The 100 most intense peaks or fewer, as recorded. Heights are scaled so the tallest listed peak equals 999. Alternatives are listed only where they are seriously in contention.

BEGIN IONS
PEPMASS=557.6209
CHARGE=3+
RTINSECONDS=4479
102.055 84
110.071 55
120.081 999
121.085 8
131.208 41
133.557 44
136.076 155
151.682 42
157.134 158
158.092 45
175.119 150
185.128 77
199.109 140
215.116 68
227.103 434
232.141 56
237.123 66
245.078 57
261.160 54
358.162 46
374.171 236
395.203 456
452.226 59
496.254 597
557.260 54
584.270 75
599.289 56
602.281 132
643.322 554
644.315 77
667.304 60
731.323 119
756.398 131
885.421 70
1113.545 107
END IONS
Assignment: LAPEFLDELFTYGR - secure
Molecular formula: C79H115N17O23
Calculated monoisotopic mass: 1669.8352 Da
Matched intensity: 87%
Cleavages seen: 8 of 13
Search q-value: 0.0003
From protein: Urocanate hydratase (hutU, S5ZXF6)
Explained peaks:
* 102.06 = E immonium
* 120.08 = F immonium
* 121.09 = F immonium 13C
* 136.08 = Y immonium
* 157.13 = a2
* 158.09 = y1-NH3
* 175.12 = y1
* 185.13 = b2
* 199.11 = int. PE-CO
* 215.12 = y2-NH3
* 227.10 = int. PE
* 232.14 = y2
* 245.08 = int. DE
* 261.16 = int. FL
* 358.16 = int. LDE
* 374.17 = int. PEF
* 395.20 = y3
* 496.25 = y4
* 602.28 = int. PEFLD
* 643.32 = y5
* 731.32 = int. PEFLDE
* 756.40 = y6
* 1113.55 = y9

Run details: Conditions of this sample: organism: Treponema pedis; material: cell pellet. Proteolysis was carried out with trypsin. The spectra were recorded on Q Exactive.